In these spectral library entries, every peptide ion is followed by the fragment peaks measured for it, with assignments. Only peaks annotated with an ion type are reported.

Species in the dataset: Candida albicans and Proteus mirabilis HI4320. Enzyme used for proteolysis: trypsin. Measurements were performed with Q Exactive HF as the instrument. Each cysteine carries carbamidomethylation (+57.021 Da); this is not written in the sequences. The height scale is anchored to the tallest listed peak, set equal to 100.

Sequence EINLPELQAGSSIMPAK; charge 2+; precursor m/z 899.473
129.07 8 AG internal
129.10 9 y1-H2O
130.09 6 y1-NH3
141.10 8 PA-CO internal
147.11 17 y1
169.10 7 PA internal
199.11 15 PE-CO internal
200.14 29 y2-H2O
215.14 64 a2
218.15 12 y2
225.12 54 b2-H2O
227.10 40 PE internal
228.13 19 IN internal
242.15 7 LQ internal
243.13 42 b2
297.19 6 y3-H2O
300.14 4 MPA internal
315.20 82 y3
339.17 100 b3-H2O
340.19 26 LPE internal
357.18 83 b3
428.23 4 y4-H2O
446.24 32 y4
452.25 7 b4-H2O
454.23 4 NLPE internal
468.25 28 PELQ internal
470.26 8 b4
539.28 12 PELQA internal
559.33 5 y5
596.31 6 PELQAG internal
646.36 8 y6
733.39 7 y7
790.41 23 y8
861.45 26 y9
972.49 8 y10-NH3
989.51 11 y10
1102.60 11 y11
1231.63 7 y12
1328.69 54 y13
P(correct): 99%